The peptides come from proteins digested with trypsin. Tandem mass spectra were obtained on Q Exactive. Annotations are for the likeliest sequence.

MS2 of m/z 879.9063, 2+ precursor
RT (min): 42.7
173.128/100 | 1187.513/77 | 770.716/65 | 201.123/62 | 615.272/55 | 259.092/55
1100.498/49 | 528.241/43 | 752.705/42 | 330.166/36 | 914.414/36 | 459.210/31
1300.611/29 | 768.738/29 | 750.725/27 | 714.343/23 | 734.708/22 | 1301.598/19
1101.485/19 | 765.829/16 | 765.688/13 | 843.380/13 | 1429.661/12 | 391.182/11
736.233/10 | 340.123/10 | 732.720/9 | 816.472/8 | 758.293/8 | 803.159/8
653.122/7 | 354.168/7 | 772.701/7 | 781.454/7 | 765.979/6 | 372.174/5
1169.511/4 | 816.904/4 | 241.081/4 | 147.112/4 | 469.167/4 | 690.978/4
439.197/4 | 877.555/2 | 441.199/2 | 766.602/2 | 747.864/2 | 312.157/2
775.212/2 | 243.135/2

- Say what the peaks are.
  147.112 y1 +K
391.182 y3 +DE
528.241 y4 +H
615.272 y5 +S
714.343 y6 +V
843.380 y7 +E
914.414 y8 +A
1100.498 y10 +GE
1187.513 y11 +S
1300.611 y12 +L
1429.661 y13 +E
201.123 b2 +SL
330.166 b3 +E
459.210 b4 +E
1169.511 y11-H2O
312.157 b3-H2O
441.199 b4-H2O
173.128 a2
241.081 int(EE-H2O)
243.135 int(LE)
259.092 int(EE)
340.123 int(SHD)
354.168 int(LEE-H2O)
372.174 int(LEE)
439.197 int(VSHD)
469.167 int(SHDE)

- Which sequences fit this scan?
  - SLEELSGEAEVSHDEK [99%]